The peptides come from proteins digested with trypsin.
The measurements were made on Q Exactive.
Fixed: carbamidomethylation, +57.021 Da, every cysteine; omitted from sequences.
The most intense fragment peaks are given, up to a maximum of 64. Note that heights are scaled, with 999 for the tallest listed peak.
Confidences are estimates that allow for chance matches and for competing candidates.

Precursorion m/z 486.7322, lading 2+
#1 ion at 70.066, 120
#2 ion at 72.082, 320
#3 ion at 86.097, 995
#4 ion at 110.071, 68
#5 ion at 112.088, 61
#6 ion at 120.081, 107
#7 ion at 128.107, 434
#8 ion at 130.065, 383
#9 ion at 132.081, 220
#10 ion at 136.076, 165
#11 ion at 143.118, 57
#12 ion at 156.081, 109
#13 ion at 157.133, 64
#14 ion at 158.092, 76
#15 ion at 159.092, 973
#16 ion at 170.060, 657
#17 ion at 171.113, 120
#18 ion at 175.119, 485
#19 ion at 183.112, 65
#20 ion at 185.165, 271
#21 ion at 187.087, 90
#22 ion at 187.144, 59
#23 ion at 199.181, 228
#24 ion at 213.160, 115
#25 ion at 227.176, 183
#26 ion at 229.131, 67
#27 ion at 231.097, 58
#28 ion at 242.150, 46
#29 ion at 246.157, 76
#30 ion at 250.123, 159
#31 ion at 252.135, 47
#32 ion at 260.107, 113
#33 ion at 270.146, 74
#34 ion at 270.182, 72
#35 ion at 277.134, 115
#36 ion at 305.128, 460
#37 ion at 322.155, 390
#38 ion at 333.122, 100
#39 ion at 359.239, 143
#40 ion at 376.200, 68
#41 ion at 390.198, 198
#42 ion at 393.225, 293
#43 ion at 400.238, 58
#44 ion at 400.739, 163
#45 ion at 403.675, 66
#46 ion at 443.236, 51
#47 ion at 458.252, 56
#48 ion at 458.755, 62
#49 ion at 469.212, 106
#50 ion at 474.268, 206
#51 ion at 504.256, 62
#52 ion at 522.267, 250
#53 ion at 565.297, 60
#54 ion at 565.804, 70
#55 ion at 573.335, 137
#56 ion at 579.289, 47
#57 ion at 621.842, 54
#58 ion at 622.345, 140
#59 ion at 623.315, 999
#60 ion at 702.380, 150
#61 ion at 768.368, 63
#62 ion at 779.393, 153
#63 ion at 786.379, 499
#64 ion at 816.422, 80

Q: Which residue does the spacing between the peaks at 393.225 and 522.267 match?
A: The residue mass of glutamate (E) is 129.043, which matches the gap of 129.042.

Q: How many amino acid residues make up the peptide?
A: Its length is 7 residues.

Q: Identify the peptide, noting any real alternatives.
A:
- WYTEFAR (prob. 0.99)

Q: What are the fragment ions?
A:
| m/z | ion |
|---|---|
| 112.088 | R-NH3 immonium |
| 120.081 | F immonium |
| 136.076 | Y immonium |
| 158.092 | y(1)-NH3 |
| 159.092 | W immonium |
| 175.119 | y(1) |
| 229.131 | y(2)-NH3 |
| 246.157 | y(2) |
| 322.155 | a(2) |
| 376.200 | y(3)-NH3 |
| 393.225 | y(3) |
| 504.256 | y(4)-H2O |
| 522.267 | y(4) |
| 623.315 | y(5) |
| 768.368 | y(6)-H2O |
| 786.379 | y(6) |

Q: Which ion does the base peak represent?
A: That peak, m/z 623.315, is y(5): the last 5 residues (TEFAR), charge 1+.